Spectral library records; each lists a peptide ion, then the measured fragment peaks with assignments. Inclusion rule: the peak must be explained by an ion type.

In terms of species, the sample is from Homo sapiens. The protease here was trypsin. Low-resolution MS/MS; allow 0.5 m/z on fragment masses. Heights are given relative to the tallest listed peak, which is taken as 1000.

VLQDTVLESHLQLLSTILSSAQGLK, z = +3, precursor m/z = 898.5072
* 516.39   137 y5
* 603.41   379 y6
* 690.44   608 y7
* 691.45   155 y7 13C
* 739.23   329 b13++
* 785.53   166 y8-H2O or y22+++
* 795.64   647 b14++
* 803.50   627 y8
* 804.64   291 y8 13C
* 880.68   1000 b16-H2O++
* 916.53   209 y9
* 937.33   735 b17-H2O++
* 1002.95   611 b18++
* 1019.84   185 y19++
* 1104.80   219 y11
* 1189.45   391 b22++
* 1274.68   747 b24++
Match probability: 99%